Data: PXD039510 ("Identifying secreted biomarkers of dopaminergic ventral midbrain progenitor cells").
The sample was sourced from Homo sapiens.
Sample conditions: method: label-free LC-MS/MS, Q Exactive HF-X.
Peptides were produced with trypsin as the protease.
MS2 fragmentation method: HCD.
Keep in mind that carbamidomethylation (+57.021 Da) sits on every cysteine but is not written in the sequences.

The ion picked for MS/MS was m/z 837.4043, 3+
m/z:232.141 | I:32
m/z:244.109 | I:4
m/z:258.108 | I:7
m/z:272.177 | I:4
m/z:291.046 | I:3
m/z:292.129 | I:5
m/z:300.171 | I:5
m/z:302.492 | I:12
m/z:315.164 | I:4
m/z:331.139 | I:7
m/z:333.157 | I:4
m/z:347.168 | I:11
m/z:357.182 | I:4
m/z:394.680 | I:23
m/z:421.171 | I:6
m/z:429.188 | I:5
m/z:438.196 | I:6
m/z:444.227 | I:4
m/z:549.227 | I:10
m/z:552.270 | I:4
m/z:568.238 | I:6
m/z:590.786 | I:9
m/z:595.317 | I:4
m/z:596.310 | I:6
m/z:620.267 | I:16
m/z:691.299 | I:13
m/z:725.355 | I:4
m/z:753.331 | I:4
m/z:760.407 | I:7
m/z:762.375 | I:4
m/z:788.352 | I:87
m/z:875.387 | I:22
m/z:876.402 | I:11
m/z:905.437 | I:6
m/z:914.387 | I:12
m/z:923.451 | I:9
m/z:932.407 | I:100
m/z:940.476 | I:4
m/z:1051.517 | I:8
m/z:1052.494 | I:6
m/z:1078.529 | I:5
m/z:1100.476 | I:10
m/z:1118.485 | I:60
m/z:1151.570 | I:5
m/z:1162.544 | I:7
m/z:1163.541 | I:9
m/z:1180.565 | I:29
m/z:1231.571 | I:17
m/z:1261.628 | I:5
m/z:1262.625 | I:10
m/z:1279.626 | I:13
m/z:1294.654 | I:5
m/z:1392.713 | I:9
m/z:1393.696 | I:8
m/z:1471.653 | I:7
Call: VGGTLGQFYQEVLWGSPAASDDGR
Assignment confidence: 99%
Chemical formula: C111H164N30O37 | Monoisotopic mass: 2509.1874 Da | Precursor error: +1.5 ppm | Matched intensity: 84% | Bonds covered: 15 of 23 | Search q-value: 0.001 | Neutral mass: 2509.191 Da
Marked peaks: 232.141 y2 | 244.109 internal WG | 258.108 internal QE | 272.177 internal LW-CO | 292.129 internal YQ | 300.171 internal LW | 315.164 b4 | 331.139 internal WGS | 333.157 internal GQF | 347.168 y3 | 394.680 y8 2+ | 421.171 internal YQE | 429.188 y9-H2O 2+ | 438.196 y9 2+ | 444.227 internal LWGS | 549.227 y5 | 568.238 internal FYQE | 595.317 b7-H2O | 596.310 b7-NH3 | 620.267 y6 | 691.299 y7 | 760.407 b8 | 788.352 y8 | 875.387 y9 | 914.387 y10-H2O | 923.451 b9 | 932.407 y10 | 1051.517 b10 | 1100.476 y11-H2O | 1118.485 y11 | 1162.544 b11-H2O | 1163.541 b11-NH3 | 1180.565 b11 | 1231.571 y12 | 1261.628 b12-H2O | 1279.626 b12 | 1392.713 b13